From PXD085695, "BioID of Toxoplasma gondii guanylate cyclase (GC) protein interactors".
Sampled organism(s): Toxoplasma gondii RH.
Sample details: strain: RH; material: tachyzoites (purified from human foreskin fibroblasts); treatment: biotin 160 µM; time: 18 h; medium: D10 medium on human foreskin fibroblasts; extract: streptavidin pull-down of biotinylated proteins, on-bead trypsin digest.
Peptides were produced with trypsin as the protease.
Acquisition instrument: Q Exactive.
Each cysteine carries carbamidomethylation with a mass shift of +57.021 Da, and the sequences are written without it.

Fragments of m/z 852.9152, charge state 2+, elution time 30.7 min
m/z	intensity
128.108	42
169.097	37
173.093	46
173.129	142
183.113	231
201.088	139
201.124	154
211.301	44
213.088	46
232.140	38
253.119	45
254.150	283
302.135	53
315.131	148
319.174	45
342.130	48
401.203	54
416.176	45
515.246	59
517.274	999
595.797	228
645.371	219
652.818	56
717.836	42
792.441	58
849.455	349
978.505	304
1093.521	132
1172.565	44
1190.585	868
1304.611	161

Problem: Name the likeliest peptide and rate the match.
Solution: VTAENPDEGFKPTSGR (prob. 0.99)

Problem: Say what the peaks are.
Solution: 232.140 y2 | 319.174 y3 | 517.274 y5 | 645.371 y6 | 792.441 y7 | 849.455 y8 | 978.505 y9 | 1093.521 y10 | 1190.585 y11 | 595.797 y11++ | 1304.611 y12 | 652.818 y12++ | 201.124 b2 | 401.203 b4 | 515.246 b5 | 1172.565 y11-H2O | 183.113 b2-H2O | 254.150 b3-H2O | 173.129 a2 | 173.093 int TA | 201.088 int AE | 213.088 int PD | 302.135 int TAE | 315.131 int AEN | 342.130 int PDE | 416.176 int TAEN